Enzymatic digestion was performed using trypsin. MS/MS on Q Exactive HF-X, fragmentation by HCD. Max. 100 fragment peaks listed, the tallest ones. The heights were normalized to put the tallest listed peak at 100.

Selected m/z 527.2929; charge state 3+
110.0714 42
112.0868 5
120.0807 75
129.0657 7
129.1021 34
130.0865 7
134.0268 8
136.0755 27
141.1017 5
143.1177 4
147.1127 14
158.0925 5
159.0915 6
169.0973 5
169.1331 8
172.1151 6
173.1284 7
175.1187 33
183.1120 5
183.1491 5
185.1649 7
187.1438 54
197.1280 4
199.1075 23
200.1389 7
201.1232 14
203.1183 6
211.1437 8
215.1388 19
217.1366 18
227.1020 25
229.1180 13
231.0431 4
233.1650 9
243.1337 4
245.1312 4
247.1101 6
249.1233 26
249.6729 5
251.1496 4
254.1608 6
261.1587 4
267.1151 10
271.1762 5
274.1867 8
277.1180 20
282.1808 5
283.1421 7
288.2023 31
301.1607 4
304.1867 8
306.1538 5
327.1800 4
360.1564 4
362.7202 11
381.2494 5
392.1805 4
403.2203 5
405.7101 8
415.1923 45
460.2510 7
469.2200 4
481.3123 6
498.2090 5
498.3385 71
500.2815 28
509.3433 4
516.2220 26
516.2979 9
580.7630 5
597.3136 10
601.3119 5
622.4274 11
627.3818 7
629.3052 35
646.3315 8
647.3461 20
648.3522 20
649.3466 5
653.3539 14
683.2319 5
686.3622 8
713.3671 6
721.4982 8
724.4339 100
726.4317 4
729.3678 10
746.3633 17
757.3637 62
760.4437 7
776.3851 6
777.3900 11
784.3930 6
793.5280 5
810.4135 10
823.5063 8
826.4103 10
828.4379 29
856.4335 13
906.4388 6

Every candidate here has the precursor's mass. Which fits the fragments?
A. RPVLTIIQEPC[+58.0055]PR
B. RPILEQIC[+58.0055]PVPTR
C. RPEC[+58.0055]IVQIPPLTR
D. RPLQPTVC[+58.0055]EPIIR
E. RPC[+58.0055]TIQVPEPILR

E fits best.

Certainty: almost certain
Annotation: immonium R-NH3 = 112.09, y1-NH3 = 158.09, y1 = 175.12, y4^2 = 249.67, b2 = 254.16, y2-NH3 = 271.18, y2 = 288.20, b5-H2O^2 = 306.15, y6^2 = 362.72, y4-NH3 = 481.31, b4-H2O = 498.21, y4 = 498.34, b4 = 516.22, a5 = 601.31, y5 = 627.38, b5 = 629.31, y6 = 724.43, a6 = 729.37, b6 = 757.36, y7 = 823.51, a7 = 828.44, b7 = 856.43